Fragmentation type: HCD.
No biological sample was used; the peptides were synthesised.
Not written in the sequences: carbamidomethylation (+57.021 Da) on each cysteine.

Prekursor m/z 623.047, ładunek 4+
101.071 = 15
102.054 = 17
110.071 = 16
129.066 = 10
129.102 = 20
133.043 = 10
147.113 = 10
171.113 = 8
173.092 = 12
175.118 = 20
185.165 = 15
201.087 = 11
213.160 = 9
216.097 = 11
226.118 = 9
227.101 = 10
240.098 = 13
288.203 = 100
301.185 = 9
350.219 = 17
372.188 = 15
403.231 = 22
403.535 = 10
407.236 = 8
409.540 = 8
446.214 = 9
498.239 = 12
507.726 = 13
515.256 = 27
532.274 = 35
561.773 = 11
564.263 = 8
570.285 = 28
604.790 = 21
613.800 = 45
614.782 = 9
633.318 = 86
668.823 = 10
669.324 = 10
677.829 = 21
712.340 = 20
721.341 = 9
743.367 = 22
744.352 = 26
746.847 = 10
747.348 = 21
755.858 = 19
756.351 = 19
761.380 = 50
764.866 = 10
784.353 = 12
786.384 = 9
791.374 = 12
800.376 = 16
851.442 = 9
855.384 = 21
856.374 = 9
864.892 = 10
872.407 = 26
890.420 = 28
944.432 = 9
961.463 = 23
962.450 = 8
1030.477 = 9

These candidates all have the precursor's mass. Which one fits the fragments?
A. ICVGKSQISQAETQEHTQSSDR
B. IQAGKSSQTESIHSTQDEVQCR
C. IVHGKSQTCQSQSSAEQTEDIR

Choose C, IVHGKSQTCQSQSSAEQTEDIR. b and y ions matched: 3 for A, 1 for B and 19 for C.

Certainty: almost certain
What each peak is: 101.071 = Imm-Q; 102.054 = Imm-E; 110.071 = Imm-H; 133.043 = Imm-C(cam); 173.092 = internal AE-28; 175.118 = y1; 185.165 = a2; 201.087 = internal AE; 213.160 = b2; 216.097 = internal SQ; 288.203 = y2; 350.219 = b3; 372.188 = y6-18(2+); 403.231 = y3; 407.236 = b4; 409.540 = b11(3+); 515.256 = y4-17; 532.274 = y4; 561.773 = b10-17(2+); 570.285 = b10(2+); 604.790 = b11-18(2+); 613.800 = b11(2+); 633.318 = y5; 668.823 = b12-18(2+); 669.324 = b12-17(2+); 677.829 = b12(2+); 712.340 = b13-18(2+); 721.341 = b13(2+); 743.367 = y6-18; 744.352 = y6-17; 755.858 = b14-18(2+); 756.351 = b14-17(2+); 761.380 = y6; 764.866 = b14(2+); 791.374 = b15-18(2+); 800.376 = b15(2+); 856.374 = b16-17(2+); 864.892 = b16(2+); 872.407 = y7-18; 890.420 = y7; 944.432 = y8-17; 961.463 = y8; 1030.477 = y9-18